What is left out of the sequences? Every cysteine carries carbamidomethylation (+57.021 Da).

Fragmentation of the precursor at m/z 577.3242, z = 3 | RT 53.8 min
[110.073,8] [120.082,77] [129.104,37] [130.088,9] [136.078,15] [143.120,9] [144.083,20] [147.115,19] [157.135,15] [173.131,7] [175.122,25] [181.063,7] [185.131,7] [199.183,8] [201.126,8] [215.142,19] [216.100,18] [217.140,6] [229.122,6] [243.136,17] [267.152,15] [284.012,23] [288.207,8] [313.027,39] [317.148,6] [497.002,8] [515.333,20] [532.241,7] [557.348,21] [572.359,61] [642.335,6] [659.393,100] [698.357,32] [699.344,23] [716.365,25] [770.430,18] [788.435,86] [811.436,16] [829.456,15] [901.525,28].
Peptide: SQTNTLAIIESGGGILR, 99%
PTMs: none | Calculated mass: 1728.9370 Da | Error: +7.9 ppm | Organism: Homo sapiens
Marked peaks:
157.135,LA-CO internal
175.122,y1
185.131,LA internal
215.142,TL internal
216.100,b2
243.136,IE internal
288.207,y2
317.148,b3
515.333,y5
532.241,b5
572.359,y6
659.393,y7
698.357,b7-H2O
699.344,b7-NH3
716.365,b7
770.430,y8-H2O
788.435,y8
811.436,b8-H2O
829.456,b8
901.525,y9

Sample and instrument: The origin of the sample is Homo sapiens. The digest was prepared with trypsin. Acquired with HCD fragmentation.